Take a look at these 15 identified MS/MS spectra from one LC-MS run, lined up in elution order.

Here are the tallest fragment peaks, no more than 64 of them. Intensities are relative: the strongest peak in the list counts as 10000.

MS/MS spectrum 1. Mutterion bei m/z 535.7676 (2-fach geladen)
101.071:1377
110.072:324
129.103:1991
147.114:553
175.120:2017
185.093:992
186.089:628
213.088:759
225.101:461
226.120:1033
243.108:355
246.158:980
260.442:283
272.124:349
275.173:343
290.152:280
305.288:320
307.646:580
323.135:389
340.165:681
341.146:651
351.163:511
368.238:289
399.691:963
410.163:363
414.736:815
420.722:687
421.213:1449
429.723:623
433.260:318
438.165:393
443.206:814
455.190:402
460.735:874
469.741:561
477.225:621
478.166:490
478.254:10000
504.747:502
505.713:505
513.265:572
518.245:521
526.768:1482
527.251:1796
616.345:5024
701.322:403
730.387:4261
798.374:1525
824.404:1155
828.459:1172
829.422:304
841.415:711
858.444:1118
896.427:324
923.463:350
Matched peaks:
- 175.120: y1+
- 616.345: y5+
- 730.387: y6+
- 858.444: y7+
- 429.723: y7++
- 478.254: y8++
- 213.088: b2+
- 341.146: b3+
- 455.190: b4+
- 841.415: y7-NH3+
- 420.722: y7-H2O++
- 421.213: y7-NH3++
- 469.741: y8-NH3++
- 323.135: b3-H2O+
- 438.165: b4-NH3+
- 185.093: a2+
- 526.768: precursor-H2O++
- 527.251: precursor-NH3++
- 226.120: internal PQ
- 243.108: internal QN
- 340.165: internal PQN
- 101.071: imm. Q
Candidates:
1. DPQNPTKDR [confident]
Precursor mass error: +5.0 ppm | Precursor neutral mass: 1069.521 Da

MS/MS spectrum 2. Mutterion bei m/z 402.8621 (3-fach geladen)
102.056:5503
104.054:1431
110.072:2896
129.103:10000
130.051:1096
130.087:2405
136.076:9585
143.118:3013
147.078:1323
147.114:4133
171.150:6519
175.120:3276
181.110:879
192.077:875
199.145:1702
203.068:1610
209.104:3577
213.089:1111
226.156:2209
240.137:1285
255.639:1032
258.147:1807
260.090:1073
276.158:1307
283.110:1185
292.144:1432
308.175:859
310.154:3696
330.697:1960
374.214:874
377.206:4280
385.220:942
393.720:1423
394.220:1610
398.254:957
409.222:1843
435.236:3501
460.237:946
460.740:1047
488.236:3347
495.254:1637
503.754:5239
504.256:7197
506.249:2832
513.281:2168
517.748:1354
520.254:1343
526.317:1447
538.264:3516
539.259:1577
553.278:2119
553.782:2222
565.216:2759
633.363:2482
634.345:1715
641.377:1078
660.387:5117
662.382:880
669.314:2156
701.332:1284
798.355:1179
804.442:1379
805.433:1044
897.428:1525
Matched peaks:
- 147.114: y1+
- 276.158: y2+
- 377.206: y3+
- 506.249: y4+
- 669.314: y5+
- 798.355: y6+
- 897.428: y7+
- 517.748: y8++
- 310.154: b3+
- 409.222: b4+
- 538.264: b5+
- 701.332: b6+
- 129.103: y1-H2O+
- 130.087: y1-NH3+
- 258.147: y2-H2O+
- 488.236: y4-H2O+
- 292.144: b3-H2O+
- 520.254: b5-H2O+
- 308.175: internal AHV
- 102.056: imm. E
- 110.072: imm. H
- 136.076: imm. Y
Candidates:
1. TAHVEYETEK [confident]
Precursor mass error: +6.7 ppm | Precursor neutral mass: 1205.564 Da

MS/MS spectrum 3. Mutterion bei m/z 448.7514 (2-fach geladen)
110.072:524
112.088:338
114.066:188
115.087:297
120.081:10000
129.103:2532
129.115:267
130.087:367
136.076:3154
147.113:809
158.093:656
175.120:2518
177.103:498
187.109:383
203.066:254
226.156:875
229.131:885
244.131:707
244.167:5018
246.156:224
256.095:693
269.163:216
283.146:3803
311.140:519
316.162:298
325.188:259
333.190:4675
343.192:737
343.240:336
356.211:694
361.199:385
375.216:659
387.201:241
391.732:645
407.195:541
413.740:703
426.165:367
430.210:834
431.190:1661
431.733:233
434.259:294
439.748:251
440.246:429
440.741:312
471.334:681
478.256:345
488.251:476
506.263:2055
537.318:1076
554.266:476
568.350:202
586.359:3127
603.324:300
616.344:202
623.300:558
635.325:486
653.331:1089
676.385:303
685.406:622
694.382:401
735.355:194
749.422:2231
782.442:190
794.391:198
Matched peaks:
- 147.113: y1+
- 244.167: y2+
- 343.240: y3+
- 471.334: y4+
- 586.359: y5+
- 749.422: y6+
- 375.216: y6++
- 311.140: b2+
- 426.165: b3+
- 554.266: b4+
- 653.331: b5+
- 129.103: y1-H2O+
- 130.087: y1-NH3+
- 226.156: y2-H2O+
- 568.350: y5-H2O+
- 635.325: b5-H2O+
- 283.146: a2+
- 439.748: precursor-H2O++
- 244.131: internal DK
- 407.195: internal YDK
- 506.263: internal YDKV
- 120.081: imm. F
- 136.076: imm. Y
Candidates:
1. FYDKVPK [confident]
Precursor mass error: +8.8 ppm | Precursor neutral mass: 895.488 Da

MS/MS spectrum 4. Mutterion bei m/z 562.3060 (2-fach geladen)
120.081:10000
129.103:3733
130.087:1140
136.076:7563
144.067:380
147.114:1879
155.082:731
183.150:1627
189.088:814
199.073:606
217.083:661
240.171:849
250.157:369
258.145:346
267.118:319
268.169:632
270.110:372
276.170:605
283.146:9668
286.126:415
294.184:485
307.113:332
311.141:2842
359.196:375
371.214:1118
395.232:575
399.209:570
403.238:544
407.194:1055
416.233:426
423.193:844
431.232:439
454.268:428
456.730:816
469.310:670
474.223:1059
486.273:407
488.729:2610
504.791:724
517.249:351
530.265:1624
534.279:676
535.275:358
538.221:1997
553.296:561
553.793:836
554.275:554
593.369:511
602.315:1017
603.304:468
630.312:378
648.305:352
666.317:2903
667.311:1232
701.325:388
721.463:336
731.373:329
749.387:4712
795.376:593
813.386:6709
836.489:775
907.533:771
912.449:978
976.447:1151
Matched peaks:
- 147.114: y1+
- 294.184: y2+
- 395.232: y3+
- 593.369: y5+
- 721.463: y6+
- 836.489: y7+
- 907.533: y8+
- 454.268: y8++
- 504.791: y9++
- 217.083: b2+
- 630.312: b6+
- 129.103: y1-H2O+
- 130.087: y1-NH3+
- 276.170: y2-H2O+
- 199.073: b2-H2O+
- 270.110: b3-H2O+
- 189.088: a2+
- 602.315: a6+
- 553.296: precursor-H2O++
- 553.793: precursor-NH3++
- 120.081: imm. F
Candidates:
1. DTADKVVTFK [confident]
Precursor mass error: +4.8 ppm | Precursor neutral mass: 1122.597 Da

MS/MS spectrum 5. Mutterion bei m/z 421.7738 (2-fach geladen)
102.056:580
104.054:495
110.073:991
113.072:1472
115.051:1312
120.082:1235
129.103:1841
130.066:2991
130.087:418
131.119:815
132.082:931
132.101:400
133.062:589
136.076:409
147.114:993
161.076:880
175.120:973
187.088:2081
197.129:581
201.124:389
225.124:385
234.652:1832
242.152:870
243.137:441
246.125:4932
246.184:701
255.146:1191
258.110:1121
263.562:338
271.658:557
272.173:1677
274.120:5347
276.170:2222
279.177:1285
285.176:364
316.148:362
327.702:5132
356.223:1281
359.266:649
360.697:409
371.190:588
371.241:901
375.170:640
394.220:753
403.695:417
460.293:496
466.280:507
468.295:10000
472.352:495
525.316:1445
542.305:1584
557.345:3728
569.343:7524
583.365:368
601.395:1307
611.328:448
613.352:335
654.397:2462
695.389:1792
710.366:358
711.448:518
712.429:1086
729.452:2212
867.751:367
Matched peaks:
- 147.114: y1+
- 246.184: y2+
- 359.266: y3+
- 472.352: y4+
- 601.395: y5+
- 729.452: y6+
- 242.152: b2+
- 371.190: b3+
- 129.103: y1-H2O+
- 130.087: y1-NH3+
- 711.448: y6-H2O+
- 712.429: y6-NH3+
- 356.223: y6-H2O++
- 225.124: b2-NH3+
- 102.056: imm. E
Candidates:
1. IQEILVK [fairly confident]
Precursor mass error: +6.8 ppm | Precursor neutral mass: 841.533 Da

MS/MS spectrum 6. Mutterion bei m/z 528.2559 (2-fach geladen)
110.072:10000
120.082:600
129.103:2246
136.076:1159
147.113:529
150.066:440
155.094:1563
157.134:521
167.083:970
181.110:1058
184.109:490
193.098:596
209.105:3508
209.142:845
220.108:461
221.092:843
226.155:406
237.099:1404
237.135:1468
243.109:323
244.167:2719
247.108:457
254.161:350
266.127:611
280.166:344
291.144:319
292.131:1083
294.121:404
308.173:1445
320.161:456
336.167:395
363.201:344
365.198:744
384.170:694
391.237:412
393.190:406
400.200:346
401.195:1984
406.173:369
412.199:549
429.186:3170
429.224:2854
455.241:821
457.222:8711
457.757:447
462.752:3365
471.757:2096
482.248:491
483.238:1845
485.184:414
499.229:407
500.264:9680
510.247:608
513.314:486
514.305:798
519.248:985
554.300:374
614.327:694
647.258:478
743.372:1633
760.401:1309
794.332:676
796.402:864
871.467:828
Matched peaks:
- 147.113: y1+
- 244.167: y2+
- 391.237: y3+
- 554.300: y4+
- 796.402: y6+
- 129.103: y1-H2O+
- 226.155: y2-H2O+
- 485.184: b4-NH3+
- 647.258: b5-H2O+
- 794.332: b6-H2O+
- 519.248: precursor-H2O++
- 120.082: imm. F
- 136.076: imm. Y
Candidates:
1. QMNQYFPK [fairly confident]
Precursor mass error: +6.3 ppm | Precursor neutral mass: 1054.497 Da

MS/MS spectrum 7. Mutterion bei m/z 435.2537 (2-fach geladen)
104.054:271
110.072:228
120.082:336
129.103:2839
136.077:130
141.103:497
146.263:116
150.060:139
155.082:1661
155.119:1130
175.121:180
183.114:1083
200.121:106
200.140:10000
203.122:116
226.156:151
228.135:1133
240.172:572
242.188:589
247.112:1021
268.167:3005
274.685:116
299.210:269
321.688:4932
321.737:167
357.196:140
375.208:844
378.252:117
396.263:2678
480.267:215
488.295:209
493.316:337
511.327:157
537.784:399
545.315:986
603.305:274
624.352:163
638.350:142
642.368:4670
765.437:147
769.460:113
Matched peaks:
- 150.060: y1+
- 247.112: y2+
- 375.208: y3+
- 488.295: y4+
- 545.315: y5+
- 642.368: y6+
- 321.688: y6++
- 228.135: b2+
- 357.196: y3-H2O+
- 200.140: a2+
- 155.082: internal PG
- 226.156: internal KP
- 242.188: internal IK
- 268.167: internal IPG
- 299.210: internal GIK
- 396.263: internal PGIK
- 493.316: internal PGIKP
- 104.054: imm. M
Candidates:
1. NIPGIKPM [confident]
Precursor mass error: +10.1 ppm | Precursor neutral mass: 868.493 Da

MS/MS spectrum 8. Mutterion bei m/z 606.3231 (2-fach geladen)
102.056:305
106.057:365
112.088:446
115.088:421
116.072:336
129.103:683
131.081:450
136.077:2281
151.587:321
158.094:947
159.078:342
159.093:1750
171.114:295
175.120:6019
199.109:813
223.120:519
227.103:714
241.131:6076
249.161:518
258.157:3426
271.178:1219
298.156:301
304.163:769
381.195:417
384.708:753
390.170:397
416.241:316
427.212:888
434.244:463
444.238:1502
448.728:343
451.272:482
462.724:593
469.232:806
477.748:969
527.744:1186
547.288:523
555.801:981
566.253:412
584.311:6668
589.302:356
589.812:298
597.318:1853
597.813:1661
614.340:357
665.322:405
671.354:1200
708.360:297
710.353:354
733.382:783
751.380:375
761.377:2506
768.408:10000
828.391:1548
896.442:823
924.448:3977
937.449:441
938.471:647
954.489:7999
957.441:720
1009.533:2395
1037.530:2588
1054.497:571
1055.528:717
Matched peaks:
- 175.120: y1+
- 451.272: y3+
- 614.340: y4+
- 671.354: y5+
- 768.408: y6+
- 384.708: y6++
- 954.489: y7+
- 477.748: y7++
- 555.801: y8++
- 258.157: b2+
- 444.238: b3+
- 761.377: b6+
- 381.195: b6++
- 924.448: b7+
- 462.724: b7++
- 1037.530: b8+
- 158.094: y1-NH3+
- 271.178: y2-NH3+
- 434.244: y3-NH3+
- 751.380: y6-NH3+
- 469.232: y7-NH3++
- 547.288: y8-NH3++
- 241.131: b2-NH3+
- 427.212: b3-NH3+
- 416.241: a3+
- 733.382: a6+
- 896.442: a7+
- 1009.533: a8+
- 597.318: precursor-H2O++
- 597.813: precursor-NH3++
- 112.088: imm. R-NH3
- 136.077: imm. Y
- 159.093: imm. W
Candidates:
1. TRWPGYYIR [confident]
Precursor mass error: +5.7 ppm | Precursor neutral mass: 1210.632 Da

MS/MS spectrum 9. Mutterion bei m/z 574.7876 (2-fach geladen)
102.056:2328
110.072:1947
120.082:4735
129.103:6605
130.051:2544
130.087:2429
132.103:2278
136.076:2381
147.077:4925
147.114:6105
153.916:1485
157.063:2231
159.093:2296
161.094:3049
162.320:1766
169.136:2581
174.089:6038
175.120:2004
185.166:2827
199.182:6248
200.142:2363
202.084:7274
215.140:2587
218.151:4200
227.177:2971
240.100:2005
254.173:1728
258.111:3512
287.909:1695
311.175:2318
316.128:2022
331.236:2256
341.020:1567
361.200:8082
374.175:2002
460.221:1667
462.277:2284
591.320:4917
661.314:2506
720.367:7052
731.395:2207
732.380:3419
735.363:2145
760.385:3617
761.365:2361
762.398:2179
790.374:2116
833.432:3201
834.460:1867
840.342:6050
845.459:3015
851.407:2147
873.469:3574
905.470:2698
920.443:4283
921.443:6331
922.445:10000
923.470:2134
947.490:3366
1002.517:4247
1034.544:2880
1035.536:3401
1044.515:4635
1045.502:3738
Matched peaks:
- 147.114: y1+
- 218.151: y2+
- 331.236: y3+
- 462.277: y4+
- 591.320: y5+
- 720.367: y6+
- 947.490: y8+
- 202.084: b2+
- 316.128: b3+
- 129.103: y1-H2O+
- 130.087: y1-NH3+
- 200.142: y2-H2O+
- 174.089: a2+
- 374.175: internal EMI
- 102.056: imm. E
Candidates:
1. NSNLEEMIAK [confident]
Precursor mass error: +5.5 ppm | Precursor neutral mass: 1147.561 Da

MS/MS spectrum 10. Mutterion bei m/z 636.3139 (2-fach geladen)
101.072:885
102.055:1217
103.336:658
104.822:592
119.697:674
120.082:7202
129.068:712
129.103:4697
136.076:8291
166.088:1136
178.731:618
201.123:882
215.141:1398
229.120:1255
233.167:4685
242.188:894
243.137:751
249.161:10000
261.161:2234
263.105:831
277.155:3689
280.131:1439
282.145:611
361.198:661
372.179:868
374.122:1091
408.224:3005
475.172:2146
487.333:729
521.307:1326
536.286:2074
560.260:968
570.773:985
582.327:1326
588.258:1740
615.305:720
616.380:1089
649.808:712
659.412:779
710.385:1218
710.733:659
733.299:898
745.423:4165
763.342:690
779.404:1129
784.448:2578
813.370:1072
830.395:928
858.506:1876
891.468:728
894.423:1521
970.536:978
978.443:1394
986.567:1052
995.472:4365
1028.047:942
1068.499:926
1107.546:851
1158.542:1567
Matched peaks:
- 166.088: y1+
- 280.131: y2+
- 408.224: y3+
- 521.307: y4+
- 779.404: y6+
- 894.423: y7+
- 995.472: y8+
- 1158.542: y9+
- 277.155: b2+
- 263.105: y2-NH3+
- 978.443: y8-NH3+
- 570.773: y9-H2O++
- 733.299: b6-H2O+
- 249.161: a2+
- 215.141: internal EL-CO
- 242.188: internal LK
- 243.137: internal EL
- 372.179: internal EEL
- 374.122: internal DEE
- 475.172: internal TDEE
- 102.055: imm. E
- 120.082: imm. F
- 136.076: imm. Y
Candidates:
1. IYTDEELKNF [confident]
Precursor mass error: +4.0 ppm | Precursor neutral mass: 1270.613 Da

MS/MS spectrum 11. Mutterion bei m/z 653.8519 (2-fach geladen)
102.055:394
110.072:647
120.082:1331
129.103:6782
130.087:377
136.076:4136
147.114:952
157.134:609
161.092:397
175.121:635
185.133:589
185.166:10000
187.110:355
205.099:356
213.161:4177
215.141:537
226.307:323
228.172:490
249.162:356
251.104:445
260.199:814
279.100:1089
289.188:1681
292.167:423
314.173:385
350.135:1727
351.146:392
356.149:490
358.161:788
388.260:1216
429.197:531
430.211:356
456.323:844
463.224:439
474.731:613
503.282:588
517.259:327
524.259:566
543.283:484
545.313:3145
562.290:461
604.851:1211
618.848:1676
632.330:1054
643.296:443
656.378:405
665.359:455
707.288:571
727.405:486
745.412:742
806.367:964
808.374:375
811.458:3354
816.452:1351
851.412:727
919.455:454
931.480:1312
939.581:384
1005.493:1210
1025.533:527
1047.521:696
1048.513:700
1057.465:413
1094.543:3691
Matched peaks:
- 161.092: y2+
- 289.188: y3+
- 388.260: y4+
- 503.282: y5+
- 632.330: y6+
- 745.412: y7+
- 816.452: y8+
- 931.480: y9+
- 1094.543: y10+
- 213.161: b2+
- 562.290: b5+
- 919.455: b8+
- 727.405: y7-H2O+
- 185.166: a2+
- 228.172: internal VK
- 251.104: internal YD-CO
- 279.100: internal YD
- 314.173: internal AIE
- 350.135: internal YDA
- 358.161: internal IED
- 463.224: internal IYDA
- 102.055: imm. E
- 136.076: imm. Y
Candidates:
1. VIYDAIEDVKAA [confident]
Precursor mass error: +5.8 ppm | Precursor neutral mass: 1305.689 Da

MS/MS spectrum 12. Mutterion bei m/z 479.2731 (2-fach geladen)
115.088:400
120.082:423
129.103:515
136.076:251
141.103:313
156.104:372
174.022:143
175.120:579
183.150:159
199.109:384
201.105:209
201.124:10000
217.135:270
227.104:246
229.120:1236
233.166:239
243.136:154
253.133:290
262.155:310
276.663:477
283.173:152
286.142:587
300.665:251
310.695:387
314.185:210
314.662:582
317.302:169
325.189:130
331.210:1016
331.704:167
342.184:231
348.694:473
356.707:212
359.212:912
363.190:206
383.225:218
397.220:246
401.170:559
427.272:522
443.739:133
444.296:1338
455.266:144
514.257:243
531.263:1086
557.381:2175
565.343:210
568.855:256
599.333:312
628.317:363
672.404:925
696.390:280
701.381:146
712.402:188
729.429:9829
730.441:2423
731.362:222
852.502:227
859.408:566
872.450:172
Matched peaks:
- 175.120: y1+
- 331.210: y3+
- 444.296: y4+
- 557.381: y5+
- 672.404: y6+
- 729.429: y7+
- 229.120: b2+
- 286.142: b3+
- 401.170: b4+
- 514.257: b5+
- 314.185: y3-NH3+
- 427.272: y4-NH3+
- 712.402: y7-NH3+
- 356.707: y7-NH3++
- 201.124: a2+
Candidates:
1. DIGDIIGVR [confident]
Precursor mass error: +2.7 ppm | Precursor neutral mass: 956.532 Da

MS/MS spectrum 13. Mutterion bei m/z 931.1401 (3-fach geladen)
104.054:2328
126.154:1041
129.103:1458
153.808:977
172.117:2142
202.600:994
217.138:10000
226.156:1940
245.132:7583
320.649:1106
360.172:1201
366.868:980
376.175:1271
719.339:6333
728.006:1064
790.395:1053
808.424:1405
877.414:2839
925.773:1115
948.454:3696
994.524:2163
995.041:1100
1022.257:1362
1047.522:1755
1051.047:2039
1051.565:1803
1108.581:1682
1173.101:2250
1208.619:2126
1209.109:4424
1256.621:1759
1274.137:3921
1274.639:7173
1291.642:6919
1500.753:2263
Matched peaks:
- 719.339: y7+
- 360.172: y7++
- 877.414: y9+
- 948.454: y10+
- 1047.522: y11+
- 1291.642: y13+
- 808.424: y16++
- 994.524: y20++
- 1051.047: y21++
- 1108.581: y22++
- 1173.101: y23++
- 1208.619: y24++
- 1274.137: y25++
- 245.132: b2+
- 376.175: b3+
- 1500.753: b14+
- 129.103: y1-H2O+
- 202.600: y4-H2O++
- 1274.639: y13-NH3+
- 790.395: b15-H2O++
- 217.138: a2+
- 226.156: internal PK
- 104.054: imm. M
Candidates:
1. MLMAEDLGVDTPKVPFVASAPEAMSGK [fairly confident]
Precursor mass error: +12.3 ppm | Precursor neutral mass: 2790.398 Da

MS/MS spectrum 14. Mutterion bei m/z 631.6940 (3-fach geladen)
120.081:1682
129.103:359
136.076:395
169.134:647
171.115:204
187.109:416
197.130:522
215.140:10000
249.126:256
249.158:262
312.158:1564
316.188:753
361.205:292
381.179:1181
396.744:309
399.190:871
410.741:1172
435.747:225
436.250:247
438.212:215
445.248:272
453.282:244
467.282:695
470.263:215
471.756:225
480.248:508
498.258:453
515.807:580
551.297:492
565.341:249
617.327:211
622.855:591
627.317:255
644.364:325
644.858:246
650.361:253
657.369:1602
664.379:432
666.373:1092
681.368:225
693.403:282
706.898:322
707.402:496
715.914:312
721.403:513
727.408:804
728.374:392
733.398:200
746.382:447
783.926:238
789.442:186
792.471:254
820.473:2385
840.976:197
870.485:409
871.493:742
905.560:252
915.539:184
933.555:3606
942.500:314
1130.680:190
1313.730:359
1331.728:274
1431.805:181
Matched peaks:
- 215.140: y2+
- 316.188: y3+
- 438.212: b4+
- 551.297: b5+
- 664.379: b6+
- 721.403: b7+
- 361.205: b7++
- 820.473: b8+
- 410.741: b8++
- 933.555: b9+
- 467.282: b9++
- 515.807: b10++
- 565.341: b11++
- 622.855: b12++
- 1331.728: b13+
- 666.373: b13++
- 715.914: b14++
- 789.442: b15++
- 197.130: y2-H2O+
- 445.248: y4-H2O+
- 746.382: y7-H2O+
- 942.500: y9-H2O+
- 915.539: b9-H2O+
- 1313.730: b13-H2O+
- 657.369: b13-H2O++
- 706.898: b14-H2O++
- 693.403: a7+
- 792.471: a8+
- 905.560: a9+
- 171.115: internal IG
- 187.109: internal SV
- 249.126: internal FT
- 312.158: internal PVD
- 399.190: internal PVDS
- 498.258: internal PVDSV
- 120.081: imm. F
- 707.402: b14-H2O++ iso1
Candidates:
1. KGDHIIGVIPVDSVFTPV [confident]
Precursor mass error: +10.2 ppm | Precursor neutral mass: 1892.060 Da

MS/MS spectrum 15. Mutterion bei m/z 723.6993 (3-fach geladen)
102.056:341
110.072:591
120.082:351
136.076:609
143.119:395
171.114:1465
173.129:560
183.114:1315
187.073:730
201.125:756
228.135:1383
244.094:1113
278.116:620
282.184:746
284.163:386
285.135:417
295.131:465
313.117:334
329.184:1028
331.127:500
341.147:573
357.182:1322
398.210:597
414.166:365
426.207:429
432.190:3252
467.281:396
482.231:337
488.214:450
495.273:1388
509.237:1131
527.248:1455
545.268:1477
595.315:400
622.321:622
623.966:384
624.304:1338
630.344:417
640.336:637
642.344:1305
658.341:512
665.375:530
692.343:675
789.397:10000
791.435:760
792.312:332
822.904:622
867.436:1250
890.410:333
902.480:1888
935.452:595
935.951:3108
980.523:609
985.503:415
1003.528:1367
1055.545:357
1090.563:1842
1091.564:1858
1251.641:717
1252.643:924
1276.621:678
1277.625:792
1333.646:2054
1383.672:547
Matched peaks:
- 665.375: y5+
- 867.436: y7+
- 980.523: y8+
- 1251.641: y11+
- 935.452: y16++
- 623.966: y16+++
- 201.125: b2+
- 640.336: b6+
- 183.114: b2-H2O+
- 282.184: b3-H2O+
- 622.321: b6-H2O+
- 173.129: a2+
- 102.056: imm. E
- 120.082: imm. F
- 1252.643: y11+ iso1
Candidates:
1. VTVPENFMGDVISDFNTKR [fairly confident]
Precursor mass error: +8.7 ppm | Precursor neutral mass: 2168.076 Da

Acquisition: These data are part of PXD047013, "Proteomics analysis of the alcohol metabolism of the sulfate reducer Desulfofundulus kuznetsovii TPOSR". Organism of origin: Desulfofundulus sp. TPOSR. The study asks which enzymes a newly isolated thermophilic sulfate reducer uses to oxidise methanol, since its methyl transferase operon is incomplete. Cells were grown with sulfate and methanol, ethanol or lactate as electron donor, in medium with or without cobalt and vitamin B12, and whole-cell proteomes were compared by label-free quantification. Conditions of this sample: strain: TPOSR (DSM 110707); genome: GCF_011393055.1; material: cells; treatment: methanol (20 mM) as electron donor; time: mid-exponential phase. Cleavage enzyme: trypsin. Instrument and fragmentation method: Orbitrap Exploris 480, HCD.